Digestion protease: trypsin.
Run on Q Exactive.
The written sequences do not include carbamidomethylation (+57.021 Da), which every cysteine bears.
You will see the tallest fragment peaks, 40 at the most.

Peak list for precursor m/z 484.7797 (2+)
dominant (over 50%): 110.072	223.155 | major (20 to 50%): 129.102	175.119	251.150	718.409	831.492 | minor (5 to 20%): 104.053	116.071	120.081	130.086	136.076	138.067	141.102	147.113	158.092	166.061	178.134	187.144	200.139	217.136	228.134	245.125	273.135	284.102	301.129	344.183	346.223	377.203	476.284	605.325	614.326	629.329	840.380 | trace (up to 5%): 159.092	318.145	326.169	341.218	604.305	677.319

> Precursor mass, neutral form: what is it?
A neutral mass of 967.545 Da follows from (m/z − 1.00728) × 2.

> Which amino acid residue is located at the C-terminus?
Arginine, i.e. R.

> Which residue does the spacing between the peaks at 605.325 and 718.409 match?
The gap is 113.084, which matches leucine or isoleucine (L/I), residue mass 113.084.

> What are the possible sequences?
HLIETISR (99%)

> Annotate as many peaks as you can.
175.119 -> y1+ +R, 476.284 -> y4+ +TIS, 605.325 -> y5+ +E, 718.409 -> y6+ +I, 831.492 -> y7+ +L, 251.150 -> b2+ +HL, 158.092 -> y1-NH3+, 245.125 -> y2-NH3+, 346.223 -> b3-H2O+, 223.155 -> a2+, 326.169 -> internal IET-H2O, 344.183 -> internal IET, 110.072 -> H immonium

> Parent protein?
Nucleolar GTP-binding protein 1 (NCU05289, Q7S908), residues 101 to 108.